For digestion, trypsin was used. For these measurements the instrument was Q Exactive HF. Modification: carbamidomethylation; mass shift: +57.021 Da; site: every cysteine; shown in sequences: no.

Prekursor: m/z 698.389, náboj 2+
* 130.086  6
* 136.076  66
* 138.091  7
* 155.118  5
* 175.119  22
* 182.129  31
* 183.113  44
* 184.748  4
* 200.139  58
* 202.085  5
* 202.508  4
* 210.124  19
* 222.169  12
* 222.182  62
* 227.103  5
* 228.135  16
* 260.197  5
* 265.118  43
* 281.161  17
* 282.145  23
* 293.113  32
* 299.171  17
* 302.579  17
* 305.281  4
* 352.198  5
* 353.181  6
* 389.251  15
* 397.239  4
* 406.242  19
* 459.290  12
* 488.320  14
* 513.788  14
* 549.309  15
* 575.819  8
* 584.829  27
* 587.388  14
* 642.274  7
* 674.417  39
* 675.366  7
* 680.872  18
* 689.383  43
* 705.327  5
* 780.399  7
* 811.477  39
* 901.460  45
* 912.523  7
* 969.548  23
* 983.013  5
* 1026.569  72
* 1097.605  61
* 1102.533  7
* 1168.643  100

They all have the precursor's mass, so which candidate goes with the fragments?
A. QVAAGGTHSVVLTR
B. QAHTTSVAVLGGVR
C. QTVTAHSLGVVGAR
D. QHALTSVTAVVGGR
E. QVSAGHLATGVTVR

Answer: A

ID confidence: confident
Marked peaks: 1168.643 y12, 1026.569 y10, 1097.605 y11, 200.139 a2, 689.383 precursor-H2O²⁺, 811.477 y7, 674.417 y6, 584.829 y12²⁺, 969.548 y9, 282.145 b3-NH3, 175.119 y1, 210.124 b2-H2O, 406.242 y7²⁺, 281.161 b3-H2O, 299.171 b3, 228.135 b2, 389.251 y3, 549.309 y11²⁺, 488.320 y4, 513.788 y10²⁺, 587.388 y5, 575.819 y12-H2O²⁺, 912.523 y8, 353.181 b4-NH3, 705.327 b8-NH3, 352.198 b4-H2O, 397.239 y7-H2O²⁺
Further peaks fit a co-eluting peptide: YESNPESEAQLK/2 at m/z 697.83, with 260.197 y2, 293.113 b2, 459.290 y4, 675.366 y6, 901.460 y8, 1102.533 y10